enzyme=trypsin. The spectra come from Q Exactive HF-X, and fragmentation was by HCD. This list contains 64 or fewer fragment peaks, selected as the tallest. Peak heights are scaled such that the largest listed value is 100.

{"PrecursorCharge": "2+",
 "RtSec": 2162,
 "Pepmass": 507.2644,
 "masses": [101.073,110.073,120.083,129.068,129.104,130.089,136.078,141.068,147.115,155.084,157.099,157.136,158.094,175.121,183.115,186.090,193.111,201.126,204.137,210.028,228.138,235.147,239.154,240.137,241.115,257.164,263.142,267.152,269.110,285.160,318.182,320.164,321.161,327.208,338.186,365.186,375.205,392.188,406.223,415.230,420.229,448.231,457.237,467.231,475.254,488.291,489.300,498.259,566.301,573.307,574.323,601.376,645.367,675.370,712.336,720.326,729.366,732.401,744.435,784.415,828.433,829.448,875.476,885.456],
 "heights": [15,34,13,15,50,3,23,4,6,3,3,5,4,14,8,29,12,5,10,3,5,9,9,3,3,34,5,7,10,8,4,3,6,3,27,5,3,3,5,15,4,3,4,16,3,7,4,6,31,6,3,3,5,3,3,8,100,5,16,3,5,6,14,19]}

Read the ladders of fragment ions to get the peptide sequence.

The precursor ion at m/z 507.2644 carries charge 2+, so its neutral mass is 1012.514 Da.

With water plus a proton (19.018) as the starting point, the y ladder from the C-terminus reads:
y1 175.121: +156.103 = R
y2 338.186: +163.065 = Y
y3 467.231: +129.045 = E
y4 566.301: +99.070 = V
y5 729.366: +163.065 = Y
y6 828.433: +99.067 = V
y7 885.456: +57.023 = G
Interval from the last y ion to the full peptide (MH+): 128.07 = possibly Q, or A + G (order not shown)

For the b series, read from the N-terminus and start from a proton (1.007):
b? 129.068: +128.061 = possibly Q, or A + G (order not shown)
b? 186.090: +57.022 = G
b? 285.160: +99.070 = V

These singly charged ions give only part of the sequence: [128.061]GVYVEYR.

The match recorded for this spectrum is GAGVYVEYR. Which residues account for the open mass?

The gap of 128.061 is GA, calculated 128.059.
Calculated mass 1012.498 Da; observed 1012.514 Da.

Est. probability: 0.99
Peak annotations:
729.366	y5
129.104	int GV-CO
257.164	a4
566.301	y4
186.090	b3
338.186	y2
136.078	Y immonium
885.456	y7
467.231	y3
101.073	a2
129.068	b2
175.121	y1
235.147	int VY-CO
285.160	b4
267.152	b4-H2O
498.259	precursor-H2O^2
321.161	y2-NH3
228.138	int AGV
263.142	int VY
828.433	y6
365.186	y5^2
158.094	a3
157.099	int GV
392.188	int YVE
712.336	y5-NH3
320.164	int GVY